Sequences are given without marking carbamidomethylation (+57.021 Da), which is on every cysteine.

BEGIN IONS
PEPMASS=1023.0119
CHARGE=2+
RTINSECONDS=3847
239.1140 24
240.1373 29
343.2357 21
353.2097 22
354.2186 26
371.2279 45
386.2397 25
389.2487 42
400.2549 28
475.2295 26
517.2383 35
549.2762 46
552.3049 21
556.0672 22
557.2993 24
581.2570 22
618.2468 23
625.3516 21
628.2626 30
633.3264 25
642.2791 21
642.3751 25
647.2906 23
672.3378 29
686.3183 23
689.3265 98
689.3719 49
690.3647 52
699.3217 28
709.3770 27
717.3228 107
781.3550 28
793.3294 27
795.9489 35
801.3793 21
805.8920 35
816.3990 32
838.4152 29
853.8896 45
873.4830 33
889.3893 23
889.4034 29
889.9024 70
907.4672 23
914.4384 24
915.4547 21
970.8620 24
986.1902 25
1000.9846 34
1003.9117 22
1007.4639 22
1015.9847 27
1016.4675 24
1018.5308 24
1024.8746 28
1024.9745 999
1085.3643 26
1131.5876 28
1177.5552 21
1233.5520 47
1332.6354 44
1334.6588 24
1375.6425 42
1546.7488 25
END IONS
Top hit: VSALLGEEDEEALHYLTR
Probability correct: 90%
Runners-up: none in contention
Elemental formula: C89H141N23O32
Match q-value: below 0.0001
Species: Homo sapiens
Termini: one end was not made by the enzyme
Residues the ladder does not order: V1-L4, G6-E7, E8-D9, A12-L13, L16-R18
Fragment annotation:
  389.2487 y3
  552.3049 y4
  689.3719 y5
  873.4830 y7
  1131.5876 y9
  1375.6425 y11
  781.3550 y13++
  371.2279 b4
  914.4384 b9
  672.3378 y5-NH3
  240.1373 b3-H2O
  353.2097 b4-H2O

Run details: This one is from Homo sapiens. Recorded for this sample: material: esophagogastric junction tissue. The peptides result from digestion with trypsin. Acquisition instrument: autoflex.